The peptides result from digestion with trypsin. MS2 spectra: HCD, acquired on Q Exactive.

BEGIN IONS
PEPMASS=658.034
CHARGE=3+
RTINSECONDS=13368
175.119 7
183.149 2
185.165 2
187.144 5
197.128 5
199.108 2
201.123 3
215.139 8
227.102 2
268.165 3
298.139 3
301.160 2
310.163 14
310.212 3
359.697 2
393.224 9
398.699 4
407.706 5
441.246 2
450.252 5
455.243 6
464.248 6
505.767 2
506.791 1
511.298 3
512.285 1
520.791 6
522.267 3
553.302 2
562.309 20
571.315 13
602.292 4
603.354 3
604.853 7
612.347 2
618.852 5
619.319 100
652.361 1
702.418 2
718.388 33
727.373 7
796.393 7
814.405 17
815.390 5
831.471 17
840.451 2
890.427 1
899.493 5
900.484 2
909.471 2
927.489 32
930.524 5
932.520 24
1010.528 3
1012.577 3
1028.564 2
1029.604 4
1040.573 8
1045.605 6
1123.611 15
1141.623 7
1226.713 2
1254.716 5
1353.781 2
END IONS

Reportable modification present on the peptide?
The answer is no.

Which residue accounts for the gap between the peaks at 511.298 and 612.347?
A difference of 101.049 is observed; it matches threonine (T), residue mass 101.048.

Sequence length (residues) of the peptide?
A total of 18 residues.

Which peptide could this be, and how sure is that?
SGRPITDSLLTLVPEAFR - high

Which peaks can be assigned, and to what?
y1 (175.119) | y3 (393.224) | y4 (522.267) | y5 (619.319) | y5^2 (310.163) | y6 (718.388) | y6^2 (359.697) | y7 (831.471) | y8 (932.520) | y9 (1045.605) | b3 (301.160) | b5 (511.298) | b6 (612.347) | b7 (727.373) | b8 (814.405) | b8^2 (407.706) | b9 (927.489) | b9^2 (464.248) | b10 (1040.573) | b10^2 (520.791) | b11 (1141.623) | b11^2 (571.315) | b12 (1254.716) | b13 (1353.781) | b17^2 (899.493) | y5-NH3 (602.292) | b8-H2O (796.393) | b8-H2O^2 (398.699) | b9-H2O (909.471) | b9-H2O^2 (455.243) | b11-H2O (1123.611) | b11-H2O^2 (562.309) | b12-H2O^2 (618.852) | a10 (1012.577) | a12 (1226.713) | prec-NH3^3 (652.361) | internal IT-CO (187.144) | internal VP (197.128) | internal PE-CO (199.108) | internal SL (201.123) | internal IT (215.139) | internal PE (227.102) | internal PEA (298.139) | internal LVP (310.212)

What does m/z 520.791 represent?
It is b10^2 at m/z 520.791: the first 10 residues (SGRPITDSLL), charge 2+.

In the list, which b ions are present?
b3, b5, b6, b7, b8, b9, b10, b11, b12, b13 and b17.